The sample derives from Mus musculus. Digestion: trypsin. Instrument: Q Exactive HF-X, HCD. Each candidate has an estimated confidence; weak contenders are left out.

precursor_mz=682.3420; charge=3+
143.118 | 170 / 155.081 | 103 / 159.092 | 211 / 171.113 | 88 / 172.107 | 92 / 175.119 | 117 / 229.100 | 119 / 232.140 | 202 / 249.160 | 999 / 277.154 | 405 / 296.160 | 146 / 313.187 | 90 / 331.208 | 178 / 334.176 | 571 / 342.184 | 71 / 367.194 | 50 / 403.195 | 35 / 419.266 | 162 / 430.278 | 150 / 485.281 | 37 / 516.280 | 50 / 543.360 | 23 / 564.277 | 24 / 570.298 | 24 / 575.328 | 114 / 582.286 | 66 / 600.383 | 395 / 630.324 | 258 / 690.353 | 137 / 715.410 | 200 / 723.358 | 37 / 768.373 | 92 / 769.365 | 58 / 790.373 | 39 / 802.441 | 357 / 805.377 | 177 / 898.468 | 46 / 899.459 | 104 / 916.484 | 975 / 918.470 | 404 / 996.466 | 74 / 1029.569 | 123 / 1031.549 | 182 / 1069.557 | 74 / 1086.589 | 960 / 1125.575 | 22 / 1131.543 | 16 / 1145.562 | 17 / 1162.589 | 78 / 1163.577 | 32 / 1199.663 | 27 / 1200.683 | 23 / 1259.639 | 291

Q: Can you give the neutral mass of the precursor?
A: 2044.004 Da. Working: subtract the proton mass 1.00728 from the m/z, then multiply by 3.

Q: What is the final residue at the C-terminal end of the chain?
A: K, lysine.

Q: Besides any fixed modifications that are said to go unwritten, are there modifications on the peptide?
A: No, none.

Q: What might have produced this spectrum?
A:
#1 QAIAESWPMILDDSNARK	0.99

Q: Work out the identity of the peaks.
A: {"159.092": "imm W", "172.107": "a2", "296.160": "b3-NH3", "313.187": "b3", "342.184": "PMI internal", "367.194": "b4-NH3", "403.195": "y7++", "516.280": "y9++", "570.298": "PMILD internal", "575.328": "y5", "582.286": "b6-H2O", "630.324": "y11++", "690.353": "y6", "723.358": "y12++", "768.373": "b7-H2O", "805.377": "y7", "918.470": "y8", "996.466": "b9-H2O", "1031.549": "y9", "1145.562": "y10-NH3", "1162.589": "y10", "1259.639": "y11"}
Likely co-fragmented peptide: YLGINSDGLVVGR [z=2] - y1 175.119, y2 232.140, b2 277.154, y3 331.208, b3 334.176, y4 430.278, y5 543.360, y6 600.383, y7 715.410, y8 802.441, y9 916.484, y10 1029.569, y11 1086.589